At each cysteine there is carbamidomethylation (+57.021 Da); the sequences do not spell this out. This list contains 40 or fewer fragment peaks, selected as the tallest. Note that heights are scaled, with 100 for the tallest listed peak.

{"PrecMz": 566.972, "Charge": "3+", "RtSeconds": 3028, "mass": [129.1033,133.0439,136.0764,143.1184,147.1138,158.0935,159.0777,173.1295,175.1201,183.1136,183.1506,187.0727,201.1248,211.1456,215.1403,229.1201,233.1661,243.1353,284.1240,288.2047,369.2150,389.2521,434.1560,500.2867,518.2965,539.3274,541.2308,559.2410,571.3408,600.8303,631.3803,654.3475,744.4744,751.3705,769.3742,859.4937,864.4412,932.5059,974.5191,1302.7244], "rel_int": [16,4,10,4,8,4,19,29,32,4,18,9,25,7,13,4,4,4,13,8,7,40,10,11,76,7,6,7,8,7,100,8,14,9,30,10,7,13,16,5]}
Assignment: DAPIGTGLDDILETIR
ID confidence: confident
PTMs: none
Backbone bonds with an ion: 9 of 15
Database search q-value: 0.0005
Protein match: Phakinin (BFSP2, Q13515)
Protein positions: 261-276
Species: Homo sapiens
Precursor neutral mass: 1697.894 Da
Termini: one end was not made by the enzyme
Order taken from the database: D1-A2, I4-L8, D10-I11
Identified fragments: y1-NH3 158.0935, a2 159.0777, y1 175.1201, int PI-CO 183.1506, b2 187.0727, int LD-CO 201.1248, int PI 211.1456, int TI 215.1403, int LD 229.1201, int LE 243.1353, b3 284.1240, y2 288.2047, int PIGT 369.2150, y3 389.2521, y4-H2O 500.2867, y4 518.2965, y5 631.3803, y7 859.4937, y8 974.5191

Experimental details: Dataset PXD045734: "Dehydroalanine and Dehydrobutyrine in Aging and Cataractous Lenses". The sample originates from Homo sapiens. Recorded for this sample: material: lens fiber cells; extract: urea-insoluble fraction. Cleaved with trypsin. Instrument: Q Exactive; fragmentation: HCD.